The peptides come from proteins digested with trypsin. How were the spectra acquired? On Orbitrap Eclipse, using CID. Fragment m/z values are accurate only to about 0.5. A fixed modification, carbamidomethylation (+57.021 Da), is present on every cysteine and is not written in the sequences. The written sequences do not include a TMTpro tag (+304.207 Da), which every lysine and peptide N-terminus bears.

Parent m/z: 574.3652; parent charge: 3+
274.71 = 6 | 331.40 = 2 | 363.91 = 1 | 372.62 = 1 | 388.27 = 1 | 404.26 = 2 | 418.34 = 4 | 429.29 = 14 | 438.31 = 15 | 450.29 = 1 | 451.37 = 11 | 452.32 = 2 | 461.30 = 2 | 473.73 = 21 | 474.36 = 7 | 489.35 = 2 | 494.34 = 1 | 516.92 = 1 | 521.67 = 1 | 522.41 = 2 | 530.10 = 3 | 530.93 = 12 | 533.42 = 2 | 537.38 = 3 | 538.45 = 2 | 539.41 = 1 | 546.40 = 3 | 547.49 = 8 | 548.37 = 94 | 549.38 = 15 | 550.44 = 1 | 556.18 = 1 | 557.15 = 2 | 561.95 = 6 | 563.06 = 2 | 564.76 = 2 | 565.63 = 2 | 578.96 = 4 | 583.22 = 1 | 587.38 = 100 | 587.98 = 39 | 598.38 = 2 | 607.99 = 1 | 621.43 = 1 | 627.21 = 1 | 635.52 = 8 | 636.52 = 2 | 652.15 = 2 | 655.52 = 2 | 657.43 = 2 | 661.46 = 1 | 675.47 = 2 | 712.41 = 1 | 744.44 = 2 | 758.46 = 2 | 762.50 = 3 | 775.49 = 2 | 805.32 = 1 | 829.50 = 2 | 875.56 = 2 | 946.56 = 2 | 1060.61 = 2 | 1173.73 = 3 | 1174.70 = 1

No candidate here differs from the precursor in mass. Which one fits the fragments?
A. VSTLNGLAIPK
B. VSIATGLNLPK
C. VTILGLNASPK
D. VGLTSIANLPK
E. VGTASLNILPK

Answer D: VGLTSIANLPK.

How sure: 99%
Fragment assignments:
- y2²⁺, 274.71
- b6-H2O²⁺, 429.29
- b6²⁺, 438.31
- y1, 451.37
- y1 isotope, 452.32
- b2, 461.30
- b7²⁺, 473.73
- b8²⁺, 530.93
- a3, 546.40
- y2, 548.37
- y2 isotope, 549.38
- b9²⁺, 587.38
- b4-H2O, 657.43
- b5-H2O, 744.44
- b5, 762.50
- y4, 775.49
- b6, 875.56
- b8, 1060.61
- b9, 1173.73
- b9 isotope, 1174.70